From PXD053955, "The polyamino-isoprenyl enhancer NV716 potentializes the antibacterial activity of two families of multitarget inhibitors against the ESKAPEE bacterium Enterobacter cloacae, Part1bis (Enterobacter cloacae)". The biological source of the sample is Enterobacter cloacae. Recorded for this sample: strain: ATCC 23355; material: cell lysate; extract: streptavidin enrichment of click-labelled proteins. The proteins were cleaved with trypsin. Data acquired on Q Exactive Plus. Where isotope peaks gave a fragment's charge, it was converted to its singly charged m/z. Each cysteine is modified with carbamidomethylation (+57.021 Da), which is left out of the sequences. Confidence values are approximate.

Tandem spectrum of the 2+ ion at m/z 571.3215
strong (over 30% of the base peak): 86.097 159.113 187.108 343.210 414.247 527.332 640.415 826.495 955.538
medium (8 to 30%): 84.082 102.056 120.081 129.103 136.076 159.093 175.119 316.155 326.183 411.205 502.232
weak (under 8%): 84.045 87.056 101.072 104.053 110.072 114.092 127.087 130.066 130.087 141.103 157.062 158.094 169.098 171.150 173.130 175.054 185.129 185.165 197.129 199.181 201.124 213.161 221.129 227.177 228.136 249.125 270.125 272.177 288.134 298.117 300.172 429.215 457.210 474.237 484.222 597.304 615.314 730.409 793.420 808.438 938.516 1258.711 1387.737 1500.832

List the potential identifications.
SVEWLLAPAR (very high)

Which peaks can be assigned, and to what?
84.045 immonium E-H2O, 86.097 immonium L/I, 102.056 immonium E, 158.094 y_1-NH3, 159.093 immonium W, 159.113 a_2, 169.098 b_2-H2O, 175.119 y_1, 185.129 int LA, 187.108 b_2, 199.181 int LL-CO, 227.177 int LL, 272.177 int WL-CO, 300.172 int WL, 316.155 b_3, 326.183 y_3-NH3, 343.210 y_3, 411.205 int EWL-H2O, 414.247 y_4, 429.215 int EWL, 474.237 a_4, 484.222 b_4-H2O, 502.232 b_4, 527.332 y_5, 597.304 b_5-H2O, 615.314 b_5, 640.415 y_6, 826.495 y_7, 938.516 y_8-NH3, 955.538 y_8

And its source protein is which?
LacI family DNA-binding transcriptional regulator (HWQ14_22165, A0A7H8UJY0), residues 298 to 307 (other genes whose proteins hold it: 3).

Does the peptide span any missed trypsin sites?
None.